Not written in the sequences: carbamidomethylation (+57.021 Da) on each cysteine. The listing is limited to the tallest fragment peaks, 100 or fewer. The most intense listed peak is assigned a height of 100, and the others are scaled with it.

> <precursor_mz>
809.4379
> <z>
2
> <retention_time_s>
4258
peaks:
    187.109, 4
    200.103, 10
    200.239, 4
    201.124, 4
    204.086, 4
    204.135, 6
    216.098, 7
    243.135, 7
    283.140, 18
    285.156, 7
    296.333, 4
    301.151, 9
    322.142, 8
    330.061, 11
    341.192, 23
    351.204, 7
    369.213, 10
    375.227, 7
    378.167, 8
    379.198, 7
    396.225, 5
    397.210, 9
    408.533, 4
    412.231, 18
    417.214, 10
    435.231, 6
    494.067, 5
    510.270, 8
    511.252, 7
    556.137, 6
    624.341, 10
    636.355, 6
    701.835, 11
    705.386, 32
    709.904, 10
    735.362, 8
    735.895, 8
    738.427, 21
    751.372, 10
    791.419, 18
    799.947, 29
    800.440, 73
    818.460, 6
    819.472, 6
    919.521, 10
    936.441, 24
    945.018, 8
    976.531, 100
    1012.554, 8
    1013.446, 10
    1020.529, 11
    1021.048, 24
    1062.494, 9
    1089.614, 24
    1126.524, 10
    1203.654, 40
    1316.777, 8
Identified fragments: y2 +GK = 204.135, y3 +H = 341.192, y4 +A = 412.231, y7 +GHV = 705.386, y8 +I = 818.460, y9 +T = 919.521, y10 +G = 976.531, y11 +I = 1089.614, y12 +N = 1203.654, b2 +QA = 200.103, b3 +T = 301.151, b15 2+ = 735.895, y2-NH3 = 187.109, b3-H2O = 283.140, b4-H2O = 396.225, b4-NH3 = 397.210, b5-H2O = 510.270, b5-NH3 = 511.252, b6-NH3 = 624.341, parent-H2O 2+ = 799.947, parent-NH3 2+ = 800.440, int. NIG = 285.156
Leading candidate: QATINIGTIGHVAHGK as its M+1 isotope (prob. 90%)
Calculated mass: 1615.8794 Da; Cleavages seen: 12 of 15; Measured neutral mass: 1616.861 Da (M+1 peak); Stretches of unproven order: Q1-A2, G10-V12

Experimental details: The specimen is from Homo sapiens. Experimental condition: material: cell lysate tryptic digest; method: 1D RP UHPLC-MS/MS, 360 min gradient. enzyme=trypsin. Fragmentation used: HCD.